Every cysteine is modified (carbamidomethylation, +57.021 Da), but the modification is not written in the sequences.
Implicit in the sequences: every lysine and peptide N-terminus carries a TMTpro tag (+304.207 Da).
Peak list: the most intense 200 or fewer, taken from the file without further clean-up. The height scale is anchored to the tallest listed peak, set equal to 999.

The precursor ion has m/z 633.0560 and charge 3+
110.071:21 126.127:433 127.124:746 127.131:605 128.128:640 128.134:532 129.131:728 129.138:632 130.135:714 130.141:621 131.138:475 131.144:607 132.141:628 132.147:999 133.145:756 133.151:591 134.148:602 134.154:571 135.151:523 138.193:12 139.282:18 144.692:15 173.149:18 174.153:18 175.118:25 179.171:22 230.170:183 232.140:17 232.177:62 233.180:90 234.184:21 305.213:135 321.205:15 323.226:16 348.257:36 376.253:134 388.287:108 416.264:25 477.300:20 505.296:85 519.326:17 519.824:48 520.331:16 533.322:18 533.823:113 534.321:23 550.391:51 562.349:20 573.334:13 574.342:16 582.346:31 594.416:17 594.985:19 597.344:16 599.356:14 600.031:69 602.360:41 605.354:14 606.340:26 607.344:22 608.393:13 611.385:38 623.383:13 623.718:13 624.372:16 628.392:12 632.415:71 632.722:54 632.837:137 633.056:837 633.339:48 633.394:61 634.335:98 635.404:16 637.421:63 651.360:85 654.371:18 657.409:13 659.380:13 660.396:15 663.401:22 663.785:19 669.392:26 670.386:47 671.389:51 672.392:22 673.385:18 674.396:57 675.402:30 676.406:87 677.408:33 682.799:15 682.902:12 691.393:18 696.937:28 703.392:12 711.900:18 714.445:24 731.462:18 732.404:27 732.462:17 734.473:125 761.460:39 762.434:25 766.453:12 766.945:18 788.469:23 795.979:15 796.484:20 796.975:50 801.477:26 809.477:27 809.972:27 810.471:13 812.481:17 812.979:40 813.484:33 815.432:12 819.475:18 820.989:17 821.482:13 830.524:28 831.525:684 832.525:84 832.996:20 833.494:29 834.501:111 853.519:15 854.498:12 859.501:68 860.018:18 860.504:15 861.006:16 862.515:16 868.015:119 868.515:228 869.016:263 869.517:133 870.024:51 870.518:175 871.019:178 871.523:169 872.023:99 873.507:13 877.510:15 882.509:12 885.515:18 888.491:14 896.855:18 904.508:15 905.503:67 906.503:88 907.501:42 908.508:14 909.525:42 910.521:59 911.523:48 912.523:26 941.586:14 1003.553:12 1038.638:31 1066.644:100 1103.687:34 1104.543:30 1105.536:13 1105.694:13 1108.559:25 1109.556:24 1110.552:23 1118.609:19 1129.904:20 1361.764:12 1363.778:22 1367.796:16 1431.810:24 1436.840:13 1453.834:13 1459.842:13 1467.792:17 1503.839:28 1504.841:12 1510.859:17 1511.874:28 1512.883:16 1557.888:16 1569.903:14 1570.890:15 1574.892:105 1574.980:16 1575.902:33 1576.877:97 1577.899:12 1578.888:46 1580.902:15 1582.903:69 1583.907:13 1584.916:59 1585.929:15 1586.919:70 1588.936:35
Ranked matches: {"AEEKPPSKV": 0.99}
Formula: C67[13C]21H148N14[15N]6O24 | Calculated monoisotopic mass: 1896.1502 Da | Precursor error: -2.1 ppm | Intensity explained: 71% | Source protein: Sodium channel regulatory subunit beta-4 (SCN4B, Q8IWT1) | Protein positions: 220-228 | Organism: Homo sapiens
Assignments: 550.39: y2, 637.42: y3, 734.47: y4, 831.53: y5, 416.26: y5^2, 696.94: y7^2, 761.46: y8^2, 376.25: b1, 505.30: b2, 1066.64: b4, 533.82: b4^2, 582.35: b5^2, 674.40: b7^2, 573.33: b5-H2O^2, 348.26: a1, 477.30: a2, 606.34: a3, 1038.64: a4, 633.06: p^3, 673.39: int(EEK-H2O), 691.39: int(EEK), 714.45: int(KPPS), 305.21: cleaved tag, 126.13: tag reporter, 127.12: tag reporter, 127.13: tag reporter, 128.13: tag reporter, 128.13: tag reporter, 129.13: tag reporter, 129.14: tag reporter, 130.14: tag reporter, 130.14: tag reporter, 131.14: tag reporter, 131.14: tag reporter, 132.14: tag reporter, 132.15: tag reporter, 133.15: tag reporter, 133.15: tag reporter, 134.15: tag reporter, 134.15: tag reporter, 135.15: tag reporter, 534.32: b4^2 M+1, 633.39: p^3 M+1, 832.53: y5 M+1

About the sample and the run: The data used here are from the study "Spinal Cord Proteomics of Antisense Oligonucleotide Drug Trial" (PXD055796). Species sampled: Homo sapiens. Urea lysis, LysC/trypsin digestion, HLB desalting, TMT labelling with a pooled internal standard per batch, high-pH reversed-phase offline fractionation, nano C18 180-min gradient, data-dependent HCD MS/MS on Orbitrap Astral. Sample details: run type: fraction series; material: spinal cord tissue; extract: high-pH reversed-phase peptide fraction; fraction: 87. The sample was digested using trypsin. Instrument and fragmentation method: Orbitrap Astral, HCD.